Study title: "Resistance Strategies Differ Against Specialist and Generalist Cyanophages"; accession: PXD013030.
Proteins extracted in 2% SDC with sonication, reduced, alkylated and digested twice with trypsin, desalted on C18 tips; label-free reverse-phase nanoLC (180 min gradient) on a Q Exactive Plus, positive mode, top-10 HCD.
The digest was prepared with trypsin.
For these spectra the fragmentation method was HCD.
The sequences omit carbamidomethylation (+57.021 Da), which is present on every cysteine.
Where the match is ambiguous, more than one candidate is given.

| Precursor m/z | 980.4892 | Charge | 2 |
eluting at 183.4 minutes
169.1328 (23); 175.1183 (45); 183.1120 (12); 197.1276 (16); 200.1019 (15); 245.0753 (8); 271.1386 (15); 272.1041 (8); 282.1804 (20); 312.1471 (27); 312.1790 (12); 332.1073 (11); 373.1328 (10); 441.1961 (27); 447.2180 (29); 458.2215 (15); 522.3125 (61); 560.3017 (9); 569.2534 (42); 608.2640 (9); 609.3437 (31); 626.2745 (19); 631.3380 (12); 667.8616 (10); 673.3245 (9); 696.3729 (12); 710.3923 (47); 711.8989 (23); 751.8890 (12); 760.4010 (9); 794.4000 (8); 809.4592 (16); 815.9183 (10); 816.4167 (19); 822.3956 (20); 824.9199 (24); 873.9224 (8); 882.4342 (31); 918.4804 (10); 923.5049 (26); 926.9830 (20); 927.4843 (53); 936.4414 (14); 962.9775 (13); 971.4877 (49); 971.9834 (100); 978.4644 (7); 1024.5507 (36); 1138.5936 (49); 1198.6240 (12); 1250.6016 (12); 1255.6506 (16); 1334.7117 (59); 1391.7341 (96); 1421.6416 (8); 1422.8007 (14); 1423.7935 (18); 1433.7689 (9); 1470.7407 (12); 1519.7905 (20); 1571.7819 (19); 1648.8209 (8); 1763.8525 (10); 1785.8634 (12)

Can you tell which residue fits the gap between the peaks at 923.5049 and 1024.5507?
The two peaks differ by 101.0458; this matches threonine (T), residue mass 101.0477.

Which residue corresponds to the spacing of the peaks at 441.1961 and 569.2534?
Observed difference: 128.0573. Matching residue: glutamine (Q). Residue mass: 128.0586.

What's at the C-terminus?
Arginine [R].

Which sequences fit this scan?
PVDEQGPVNTNVTSPIHR
How sure: 0.90

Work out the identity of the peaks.
mz,ion
169.13,a2
175.12,y1
197.13,b2
245.08,internal DE
312.18,y2
373.13,internal DEQ
441.20,b4
522.31,y4
569.25,b5
608.26,b6-H2O
609.34,y5
626.27,b6
667.86,y12²⁺
696.37,y13²⁺
710.39,y6
751.89,y14-NH3²⁺
760.40,y14²⁺
794.40,a8
809.46,y7
815.92,y15-H2O²⁺
816.42,y15-H2O²⁺ M+1
822.40,b8
824.92,y15²⁺
873.92,y16-NH3²⁺
882.43,y16²⁺
923.50,y8
936.44,b9
971.49,p-H2O²⁺
971.98,p-NH3²⁺
1024.55,y9
1138.59,y10
1250.60,b12
1334.71,y12
1391.73,y13
1421.64,b14-NH3
1519.79,y14
1648.82,b16
1763.85,y16
1785.86,b17

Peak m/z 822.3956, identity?
At m/z 822.3956: b8, corresponding to the first 8 residues (PVDEQGPV), charge 1+.

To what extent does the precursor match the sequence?
Error -8.7 ppm vs. calculated m/z 980.4978.

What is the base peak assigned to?
m/z 971.9834 is labelled p-NH3²⁺, which refers to the whole peptide after loss of ammonia.